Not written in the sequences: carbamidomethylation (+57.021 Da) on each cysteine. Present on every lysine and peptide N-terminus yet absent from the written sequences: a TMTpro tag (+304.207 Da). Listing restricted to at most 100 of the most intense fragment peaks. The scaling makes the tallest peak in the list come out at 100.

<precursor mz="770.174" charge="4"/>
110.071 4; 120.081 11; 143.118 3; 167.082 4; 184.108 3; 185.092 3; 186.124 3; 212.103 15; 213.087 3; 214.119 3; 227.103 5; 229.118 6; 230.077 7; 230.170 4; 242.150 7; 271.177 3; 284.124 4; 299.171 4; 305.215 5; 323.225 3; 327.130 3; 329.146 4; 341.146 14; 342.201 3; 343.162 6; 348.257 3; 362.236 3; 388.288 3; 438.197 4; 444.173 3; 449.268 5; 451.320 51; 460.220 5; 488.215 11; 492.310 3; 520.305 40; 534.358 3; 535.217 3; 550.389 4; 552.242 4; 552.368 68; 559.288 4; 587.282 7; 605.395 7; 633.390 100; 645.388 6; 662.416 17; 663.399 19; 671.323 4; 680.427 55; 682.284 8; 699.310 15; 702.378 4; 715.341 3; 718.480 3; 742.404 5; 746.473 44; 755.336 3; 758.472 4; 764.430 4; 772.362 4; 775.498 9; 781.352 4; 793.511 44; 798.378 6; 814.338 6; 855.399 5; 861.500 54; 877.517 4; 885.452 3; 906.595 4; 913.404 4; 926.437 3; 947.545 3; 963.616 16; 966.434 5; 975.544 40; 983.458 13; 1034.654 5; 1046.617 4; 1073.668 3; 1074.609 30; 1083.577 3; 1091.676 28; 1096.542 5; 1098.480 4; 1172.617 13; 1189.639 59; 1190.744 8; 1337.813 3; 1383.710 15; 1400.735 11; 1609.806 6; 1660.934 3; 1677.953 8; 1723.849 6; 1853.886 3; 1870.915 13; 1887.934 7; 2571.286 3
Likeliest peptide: GSALLDNVDPNPENFVGAGIIQTK (confidence 99%)
Chemical formula: C124[13C]14H223N31[15N]4O43
Monoisotopic mass: 3076.6690 Da
Species: Rattus norvegicus
Observed mass: 3076.667 Da
Specificity: one end was not made by the enzyme
Residues the ladder does not order: P10-N11, P12-N14
Assignments: 120.081 [imm F] | 184.108 [internal PN-CO] | 185.092 [internal DP-CO] | 186.124 [internal NV-CO] | 212.103 [internal PN] | 213.087 [internal DP] | 214.119 [internal NV] | 227.103 [internal PE] | 229.118 [internal LD] | 230.077 [internal DN] | 242.150 [internal IQ] | 299.171 [internal GAGI] | 305.215 [cleaved tag] | 327.130 [internal DPN] | 329.146 [internal DNV] | 341.146 [internal NPE] | 342.201 [internal LLD] | 343.162 [internal LDN] | 362.236 [b(1)] | 438.197 [internal PNPE] | 444.173 [internal DNVD] | 449.268 [b(2)] | 451.320 [y(1)] | 488.215 [internal PENF] | 492.310 [a(3)] | 520.305 [b(3)] | 534.358 [y(2)-H2O] | 552.242 [internal PNPEN] | 552.368 [y(2)] | 587.282 [internal PENFV] | 605.395 [a(4)] | 633.390 [b(4)] | 662.416 [y(3)-H2O] | 663.399 [y(3)-NH3] | 680.427 [y(3)] | 699.310 [internal PNPENF] | 718.480 [a(5)] | 746.473 [b(5)] | 775.498 [y(4)-H2O] | 793.511 [y(4)] | 861.500 [b(6)] | 906.595 [y(5)] | 947.545 [a(7)] | 963.616 [y(6)] | 975.544 [b(7)] | 1034.654 [y(7)] | 1046.617 [a(8)] | 1073.668 [y(8)-H2O] | 1074.609 [b(8)] | 1091.676 [y(8)] | 1172.617 [b(9)-NH3] | 1189.639 [b(9)] | 1190.744 [y(9)] | 1337.813 [y(10)] | 1383.710 [b(11)-NH3] | 1400.735 [b(11)] | 1609.806 [b(13)-NH3] | 1660.934 [y(13)-NH3] | 1677.953 [y(13)] | 1723.849 [b(14)-NH3] | 1870.915 [b(15)-NH3] | 1887.934 [b(15)]

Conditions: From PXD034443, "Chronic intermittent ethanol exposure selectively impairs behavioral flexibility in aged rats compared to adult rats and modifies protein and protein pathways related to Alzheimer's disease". organism=Rattus norvegicus. Sample details: material: hippocampus; time: aged (70 weeks old at start); tmt mix: ethanol gavage and water gavage rats; fraction: 3. enzyme=trypsin. Instrument | Q Exactive HF.